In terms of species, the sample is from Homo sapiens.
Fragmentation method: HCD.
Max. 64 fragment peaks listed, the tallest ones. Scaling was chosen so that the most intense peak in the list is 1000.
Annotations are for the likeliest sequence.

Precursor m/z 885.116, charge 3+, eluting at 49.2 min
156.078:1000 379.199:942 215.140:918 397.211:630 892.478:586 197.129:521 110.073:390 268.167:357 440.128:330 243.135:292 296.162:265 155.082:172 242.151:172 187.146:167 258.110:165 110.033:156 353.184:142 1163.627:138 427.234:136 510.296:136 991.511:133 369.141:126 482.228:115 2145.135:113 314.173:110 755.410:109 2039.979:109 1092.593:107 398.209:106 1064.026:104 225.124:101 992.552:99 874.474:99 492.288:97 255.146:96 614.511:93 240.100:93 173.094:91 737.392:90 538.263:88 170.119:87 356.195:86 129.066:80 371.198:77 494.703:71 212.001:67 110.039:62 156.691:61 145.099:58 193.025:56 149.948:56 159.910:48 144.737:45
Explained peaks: 156.078 is y1 +H | 255.146 is y2 +V | 356.195 is y3 +T | 427.234 is y4 +A | 755.410 is y7 +SLQ | 892.478 is y8 +H | 1092.593 is y10 +TV | 1163.627 is y11 +A | 243.135 is b2 +EI | 314.173 is b3 +A | 538.263 is y5-NH3 | 737.392 is y7-H2O | 225.124 is b2-H2O | 296.162 is b3-H2O | 397.211 is b4-H2O | 510.296 is b5-H2O | 215.140 is a2 | 145.099 is internal-AT-CO | 155.082 is internal-AT-H2O | 173.094 is internal-AT | 240.100 is internal-QE-H2O | 242.151 is internal-LQ | 258.110 is internal-QE | 353.184 is internal-LQE-H2O | 371.198 is internal-LQE | 110.073 is immonium H
Top candidate: EIATLQEQLM[Oxidation]TSEATVHSLQATVH (prob. 90%)
Theoretical neutral mass: 2652.3065 Da
Share of listed intensity explained: 59%
Backbone bonds with an ion: 10 of 23
From protein: Vimentin-type intermediate filament-associated coiled-coil protein (VMAC, Q2NL98)
Organism: Homo sapiens
Residues whose order the peaks leave open: E1-I2, T4-E13, T15-V16, S18-Q20